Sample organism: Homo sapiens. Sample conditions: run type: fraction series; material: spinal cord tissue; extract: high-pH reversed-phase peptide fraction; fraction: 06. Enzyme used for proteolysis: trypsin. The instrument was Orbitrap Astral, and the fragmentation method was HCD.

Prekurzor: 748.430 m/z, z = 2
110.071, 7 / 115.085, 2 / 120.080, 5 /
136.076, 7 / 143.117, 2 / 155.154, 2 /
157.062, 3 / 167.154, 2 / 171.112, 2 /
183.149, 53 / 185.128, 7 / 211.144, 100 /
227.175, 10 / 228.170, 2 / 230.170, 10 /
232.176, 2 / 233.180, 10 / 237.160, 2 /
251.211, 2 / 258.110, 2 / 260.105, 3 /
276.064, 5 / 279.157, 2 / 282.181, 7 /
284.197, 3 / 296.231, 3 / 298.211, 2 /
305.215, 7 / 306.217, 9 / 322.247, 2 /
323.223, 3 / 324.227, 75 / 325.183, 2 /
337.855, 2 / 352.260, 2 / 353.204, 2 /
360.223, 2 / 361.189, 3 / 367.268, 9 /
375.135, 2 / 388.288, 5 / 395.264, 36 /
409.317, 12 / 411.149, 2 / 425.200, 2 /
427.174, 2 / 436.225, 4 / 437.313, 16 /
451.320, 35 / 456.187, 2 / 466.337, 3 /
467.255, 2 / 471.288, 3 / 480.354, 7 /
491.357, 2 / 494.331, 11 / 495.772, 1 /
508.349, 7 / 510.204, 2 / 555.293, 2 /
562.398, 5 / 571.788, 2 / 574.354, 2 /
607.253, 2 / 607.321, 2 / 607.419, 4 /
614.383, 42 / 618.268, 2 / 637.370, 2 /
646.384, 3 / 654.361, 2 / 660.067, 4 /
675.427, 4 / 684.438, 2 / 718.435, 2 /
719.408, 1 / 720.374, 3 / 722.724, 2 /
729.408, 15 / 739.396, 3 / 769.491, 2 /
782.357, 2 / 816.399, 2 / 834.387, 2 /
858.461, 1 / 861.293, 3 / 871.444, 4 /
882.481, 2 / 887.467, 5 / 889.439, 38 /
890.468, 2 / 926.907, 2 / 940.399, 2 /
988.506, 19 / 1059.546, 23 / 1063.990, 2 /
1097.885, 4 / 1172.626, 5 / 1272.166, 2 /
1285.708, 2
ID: LPLLAVC[Carbamidomethyl]DYK[TMTpro] - 0.99
Mods: carbamidomethylation on C7 and a TMTpro tag on K10 | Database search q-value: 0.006 | Protein's organism: Homo sapiens | Order taken from the database: L1-P2
Explained peaks: immonium Y (136.076), int. AV-CO (143.117), int. AV (171.112), a2+ (183.149), int. LA (185.128), b2+ (211.144), int. LL (227.175), int. VC[Carbamidomethyl] (260.105), int. C[Carbamidomethyl]D (276.064), int. LAV (284.197), a3+ (296.231), int. LLA (298.211), intact tag (305.215), b3-H2O+ (306.217), b3+ (324.227), int. VC[Carbamidomethyl]D (375.135), int. PLLA (395.264), a4+ (409.317), b4+ (437.313), y1+ (451.320), a5+ (480.354), int. PLLAV (494.331), b5+ (508.349), b6+ (607.419), y2+ (614.383), int. PLLAVC[Carbamidomethyl] (654.361), y3+ (729.408), b8+ (882.481), y4+ (889.439), y5+ (988.506), y6+ (1059.546), y7+ (1172.626), y8+ (1285.708)